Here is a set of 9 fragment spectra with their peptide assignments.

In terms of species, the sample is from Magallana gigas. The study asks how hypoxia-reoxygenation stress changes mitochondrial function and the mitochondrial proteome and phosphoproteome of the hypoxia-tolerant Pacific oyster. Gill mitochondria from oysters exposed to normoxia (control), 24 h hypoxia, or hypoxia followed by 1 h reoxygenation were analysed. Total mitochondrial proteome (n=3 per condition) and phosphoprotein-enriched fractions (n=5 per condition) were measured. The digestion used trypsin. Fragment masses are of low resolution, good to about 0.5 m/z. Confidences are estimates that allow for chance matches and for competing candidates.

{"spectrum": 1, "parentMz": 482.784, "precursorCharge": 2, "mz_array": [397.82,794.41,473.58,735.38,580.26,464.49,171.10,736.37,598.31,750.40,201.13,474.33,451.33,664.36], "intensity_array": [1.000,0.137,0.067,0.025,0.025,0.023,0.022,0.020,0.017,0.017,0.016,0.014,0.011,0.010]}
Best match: AVPVIFYR
ID confidence: fairly high, 90%
Molecular formula: C48H73N11O10 | Calculated monoisotopic mass: 963.5542 Da
Annotated peaks: 397.82 is y6++, 794.41 is y6, 473.58 is p-H2O++, 580.26 is y4-H2O, 171.10 is b2

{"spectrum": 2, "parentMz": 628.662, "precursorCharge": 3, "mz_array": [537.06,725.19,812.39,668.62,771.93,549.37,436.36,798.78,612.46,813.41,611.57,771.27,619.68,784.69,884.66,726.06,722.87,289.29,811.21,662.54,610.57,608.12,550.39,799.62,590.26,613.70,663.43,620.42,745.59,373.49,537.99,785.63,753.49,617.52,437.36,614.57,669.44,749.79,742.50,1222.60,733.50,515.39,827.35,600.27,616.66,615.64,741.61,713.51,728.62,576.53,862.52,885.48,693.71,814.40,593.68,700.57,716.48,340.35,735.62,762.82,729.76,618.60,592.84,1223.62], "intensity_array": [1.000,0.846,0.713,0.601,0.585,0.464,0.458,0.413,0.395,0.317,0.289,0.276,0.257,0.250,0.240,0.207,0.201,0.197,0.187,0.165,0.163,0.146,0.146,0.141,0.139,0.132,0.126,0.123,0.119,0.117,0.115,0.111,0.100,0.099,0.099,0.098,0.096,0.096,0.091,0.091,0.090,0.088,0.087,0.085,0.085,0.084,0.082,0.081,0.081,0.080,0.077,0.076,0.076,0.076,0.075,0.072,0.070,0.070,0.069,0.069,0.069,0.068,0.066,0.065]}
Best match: WQDPEGVPIEAIIFGGR
ID confidence: high, 99%
Molecular formula: C87H130N22O25 | Calculated monoisotopic mass: 1882.9577 Da
Annotated peaks: 537.06 is y10++, 725.19 is b13++, 812.39 is b7, 668.62 is b12++, 549.37 is y5, 436.36 is y4, 798.78 is b14++, 813.41 is b7 13C, 289.29 is y3, 662.54 is y6, 550.39 is y5 13C, 437.36 is y4 13C, 1222.60 is b11, 733.50 is y7, 827.35 is b15++, 713.51 is b6, 576.53 is b10++, 862.52 is y8, 1223.62 is b11 13C

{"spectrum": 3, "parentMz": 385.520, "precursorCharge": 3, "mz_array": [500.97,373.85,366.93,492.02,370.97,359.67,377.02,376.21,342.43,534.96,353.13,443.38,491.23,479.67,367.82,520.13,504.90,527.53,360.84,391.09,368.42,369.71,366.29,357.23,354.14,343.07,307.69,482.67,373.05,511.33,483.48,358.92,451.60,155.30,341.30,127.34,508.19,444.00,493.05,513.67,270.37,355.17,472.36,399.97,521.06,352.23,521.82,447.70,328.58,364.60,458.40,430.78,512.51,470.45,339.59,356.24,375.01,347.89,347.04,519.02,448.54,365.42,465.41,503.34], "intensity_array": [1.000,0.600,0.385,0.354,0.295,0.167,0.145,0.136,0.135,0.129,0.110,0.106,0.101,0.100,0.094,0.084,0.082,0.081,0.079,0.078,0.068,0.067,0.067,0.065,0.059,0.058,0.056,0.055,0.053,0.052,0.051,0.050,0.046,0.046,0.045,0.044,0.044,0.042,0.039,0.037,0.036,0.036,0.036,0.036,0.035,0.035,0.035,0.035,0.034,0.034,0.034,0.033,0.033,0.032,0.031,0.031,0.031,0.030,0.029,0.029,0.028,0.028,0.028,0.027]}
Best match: GPDSDATNLHK
ID confidence: fairly high, 90%
Molecular formula: C47H75N15O19 | Calculated monoisotopic mass: 1153.5364 Da
Annotated peaks: 500.97 is y9++, 366.93 is y10+++, 342.43 is y6++, 443.38 is y8++, 504.90 is b10++, 357.23 is b4, 511.33 is y4

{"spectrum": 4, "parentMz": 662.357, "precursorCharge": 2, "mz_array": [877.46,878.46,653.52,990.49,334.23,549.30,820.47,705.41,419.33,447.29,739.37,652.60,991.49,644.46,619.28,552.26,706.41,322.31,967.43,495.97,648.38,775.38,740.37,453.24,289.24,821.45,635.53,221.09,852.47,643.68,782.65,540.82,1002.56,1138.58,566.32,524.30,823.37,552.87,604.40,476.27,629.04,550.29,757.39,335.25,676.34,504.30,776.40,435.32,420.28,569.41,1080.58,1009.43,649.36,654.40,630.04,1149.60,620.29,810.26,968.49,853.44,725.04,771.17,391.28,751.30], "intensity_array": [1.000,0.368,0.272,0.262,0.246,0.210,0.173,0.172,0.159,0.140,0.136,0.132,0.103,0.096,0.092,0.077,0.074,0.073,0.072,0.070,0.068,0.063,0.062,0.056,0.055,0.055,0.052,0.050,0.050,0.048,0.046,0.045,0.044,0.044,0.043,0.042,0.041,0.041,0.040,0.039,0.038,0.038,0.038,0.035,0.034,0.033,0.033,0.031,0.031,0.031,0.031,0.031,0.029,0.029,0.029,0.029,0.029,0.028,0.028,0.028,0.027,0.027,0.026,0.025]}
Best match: YGLIGDGVNLFR
ID confidence: high, 99%
Molecular formula: C61H94N16O17 | Calculated monoisotopic mass: 1322.6983 Da
Annotated peaks: 877.46 is y8, 878.46 is y8 13C, 653.52 is p-H2O++, 990.49 is y9, 334.23 is b3, 549.30 is y4, 820.47 is y7, 705.41 is y6, 419.33 is a4, 447.29 is b4, 991.49 is y9 13C, 619.28 is b6, 706.41 is y6 13C, 322.31 is y2, 648.38 is y5, 775.38 is b8, 821.45 is y7 13C, 221.09 is b2, 1002.56 is b10, 476.27 is a5, 550.29 is y4 13C, 757.39 is b8-H2O, 676.34 is b7, 504.30 is b5, 776.40 is b8 13C, 435.32 is y3, 649.36 is y5 13C, 1149.60 is b11, 620.29 is b6 13C

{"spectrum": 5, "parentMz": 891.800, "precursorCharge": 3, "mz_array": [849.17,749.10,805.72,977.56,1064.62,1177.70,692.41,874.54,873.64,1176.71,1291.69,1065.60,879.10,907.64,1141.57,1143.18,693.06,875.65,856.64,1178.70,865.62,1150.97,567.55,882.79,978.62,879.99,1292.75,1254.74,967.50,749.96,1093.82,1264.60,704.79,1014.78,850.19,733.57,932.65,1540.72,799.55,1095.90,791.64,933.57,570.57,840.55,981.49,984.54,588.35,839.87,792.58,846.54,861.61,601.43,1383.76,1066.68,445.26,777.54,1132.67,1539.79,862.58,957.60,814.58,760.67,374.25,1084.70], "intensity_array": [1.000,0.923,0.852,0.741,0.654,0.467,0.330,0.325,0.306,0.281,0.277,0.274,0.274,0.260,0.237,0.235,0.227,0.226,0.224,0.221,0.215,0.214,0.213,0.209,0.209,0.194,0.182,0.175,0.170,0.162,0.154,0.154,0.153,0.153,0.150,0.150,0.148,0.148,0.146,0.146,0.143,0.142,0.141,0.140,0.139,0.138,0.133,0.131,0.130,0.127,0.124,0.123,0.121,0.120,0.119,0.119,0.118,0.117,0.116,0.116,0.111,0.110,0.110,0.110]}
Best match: DVTSATHQEAVMLLISPTYEINLK
ID confidence: fairly high, 90%
Molecular formula: C118H193N29O39S | Calculated monoisotopic mass: 2672.3731 Da | Protein match: Protein lap4 (CGI_10025025, K1QIL3)
Annotated peaks: 849.17 is b16++, 749.10 is b14++, 805.72 is b15++, 977.56 is y8, 1064.62 is y9, 1177.70 is y10, 692.41 is b13++, 1065.60 is y9 13C, 1141.57 is b21-H2O++, 1178.70 is y10 13C, 1150.97 is b21++, 978.62 is y8 13C, 1264.60 is b23++, 570.57 is b11++, 981.49 is y17++, 1383.76 is b13, 374.25 is y3

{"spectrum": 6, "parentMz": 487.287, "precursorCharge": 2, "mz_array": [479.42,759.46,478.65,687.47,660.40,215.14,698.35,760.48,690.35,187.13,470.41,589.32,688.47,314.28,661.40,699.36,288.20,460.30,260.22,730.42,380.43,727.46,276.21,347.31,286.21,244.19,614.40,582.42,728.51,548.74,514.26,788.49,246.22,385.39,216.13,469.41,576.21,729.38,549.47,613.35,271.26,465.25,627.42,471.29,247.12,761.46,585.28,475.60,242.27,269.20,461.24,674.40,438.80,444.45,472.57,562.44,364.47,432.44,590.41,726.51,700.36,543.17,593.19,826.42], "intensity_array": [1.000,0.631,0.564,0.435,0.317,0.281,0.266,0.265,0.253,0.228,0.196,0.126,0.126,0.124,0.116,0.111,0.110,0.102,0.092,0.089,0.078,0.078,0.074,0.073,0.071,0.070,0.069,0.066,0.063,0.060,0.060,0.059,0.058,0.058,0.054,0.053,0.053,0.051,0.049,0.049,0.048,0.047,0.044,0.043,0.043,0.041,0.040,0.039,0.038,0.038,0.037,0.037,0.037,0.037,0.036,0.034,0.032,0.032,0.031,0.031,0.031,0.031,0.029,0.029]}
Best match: TLVAEITAR
ID confidence: high, 99%
Molecular formula: C42H76N12O14 | Calculated monoisotopic mass: 972.5604 Da
Annotated peaks: 759.46 is y7, 478.65 is p-H2O++, 660.40 is y6, 215.14 is b2, 760.48 is y7 13C, 187.13 is a2, 589.32 is y5, 314.28 is b3, 661.40 is y6 13C, 460.30 is y4, 347.31 is y3, 286.21 is a3, 514.26 is b5, 246.22 is y2, 385.39 is b4, 627.42 is b6, 461.24 is y4 13C, 590.41 is y5 13C

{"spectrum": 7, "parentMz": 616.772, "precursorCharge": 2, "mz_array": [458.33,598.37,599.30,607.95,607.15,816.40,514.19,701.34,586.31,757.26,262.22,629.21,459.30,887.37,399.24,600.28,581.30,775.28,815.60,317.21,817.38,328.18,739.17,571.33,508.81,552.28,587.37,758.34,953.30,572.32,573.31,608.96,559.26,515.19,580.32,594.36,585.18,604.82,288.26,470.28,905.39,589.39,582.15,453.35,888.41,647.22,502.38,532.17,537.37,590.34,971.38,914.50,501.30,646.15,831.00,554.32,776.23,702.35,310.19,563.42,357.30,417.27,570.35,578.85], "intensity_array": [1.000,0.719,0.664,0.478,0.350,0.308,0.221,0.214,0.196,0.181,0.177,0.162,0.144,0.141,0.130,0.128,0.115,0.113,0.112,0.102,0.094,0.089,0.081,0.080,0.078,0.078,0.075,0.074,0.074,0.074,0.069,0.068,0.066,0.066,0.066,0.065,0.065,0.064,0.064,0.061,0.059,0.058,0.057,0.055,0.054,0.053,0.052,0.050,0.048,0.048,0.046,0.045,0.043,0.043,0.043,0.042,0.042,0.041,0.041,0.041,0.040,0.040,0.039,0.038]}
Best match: ESEADDQPVSR
ID confidence: high, 99%
Molecular formula: C48H77N15O23 | Calculated monoisotopic mass: 1231.5317 Da
Annotated peaks: 458.33 is y4, 607.95 is p-H2O++, 816.40 is y7, 514.19 is b5-H2O, 701.34 is y6, 586.31 is y5, 757.26 is b7-H2O, 262.22 is y2, 629.21 is b6-H2O, 459.30 is y4 13C, 887.37 is y8, 399.24 is b4-H2O, 775.28 is b7, 817.38 is y7 13C, 328.18 is b3-H2O, 552.28 is y10++, 587.37 is y5 13C, 953.30 is b9-H2O, 515.19 is b5-H2O 13C, 888.41 is y8 13C, 647.22 is b6, 532.17 is b5, 971.38 is b9, 776.23 is b7 13C, 702.35 is y6 13C, 417.27 is b4

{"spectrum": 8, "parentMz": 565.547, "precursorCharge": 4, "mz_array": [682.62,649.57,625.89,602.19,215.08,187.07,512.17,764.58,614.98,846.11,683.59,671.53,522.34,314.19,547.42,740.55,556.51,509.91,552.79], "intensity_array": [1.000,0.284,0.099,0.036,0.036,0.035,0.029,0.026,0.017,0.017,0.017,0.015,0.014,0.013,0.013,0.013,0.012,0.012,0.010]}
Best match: DVVAALYGELGKPGFSELHEK
ID confidence: fairly high, 90%
Molecular formula: C103H159N25O32 | Calculated monoisotopic mass: 2258.1583 Da
Annotated peaks: 682.62 is y19+++, 649.57 is y18+++, 625.89 is y17+++, 602.19 is y16+++, 215.08 is b2, 187.07 is a2, 764.58 is y14++

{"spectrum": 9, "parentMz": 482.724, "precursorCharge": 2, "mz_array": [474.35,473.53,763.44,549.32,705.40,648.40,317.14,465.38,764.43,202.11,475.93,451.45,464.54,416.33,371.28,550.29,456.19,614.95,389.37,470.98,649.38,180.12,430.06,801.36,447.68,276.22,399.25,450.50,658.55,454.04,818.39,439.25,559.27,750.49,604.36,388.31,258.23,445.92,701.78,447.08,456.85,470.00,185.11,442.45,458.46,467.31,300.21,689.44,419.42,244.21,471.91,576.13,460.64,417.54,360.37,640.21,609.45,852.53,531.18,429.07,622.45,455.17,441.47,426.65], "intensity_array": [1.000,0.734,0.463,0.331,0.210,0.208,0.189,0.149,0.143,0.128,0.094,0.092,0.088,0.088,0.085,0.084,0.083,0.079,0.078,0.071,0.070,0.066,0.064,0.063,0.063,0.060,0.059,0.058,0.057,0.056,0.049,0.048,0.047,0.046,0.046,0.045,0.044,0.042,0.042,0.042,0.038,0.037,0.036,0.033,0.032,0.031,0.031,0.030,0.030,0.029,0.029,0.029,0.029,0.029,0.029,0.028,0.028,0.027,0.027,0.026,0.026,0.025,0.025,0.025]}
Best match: SNDVC(+57.02)LEK
ID confidence: high, 99%
Molecular formula: C38H65N11O16S | Calculated monoisotopic mass: 963.4331 Da | Protein match: Receptor ligand binding region domain-containing protein (A0A8W8KEE2)
Annotated peaks: 473.53 is p-H2O++, 763.44 is y6, 549.32 is y4, 648.40 is y5, 317.14 is b3, 764.43 is y6 13C, 202.11 is b2, 416.33 is b4, 371.28 is y3-H2O, 550.29 is y4 13C, 389.37 is y3, 649.38 is y5 13C, 801.36 is b7-NH3, 276.22 is y2, 399.25 is b4-NH3, 818.39 is b7, 559.27 is b5-NH3, 258.23 is y2-H2O, 185.11 is b2-NH3, 300.21 is b3-NH3, 689.44 is b6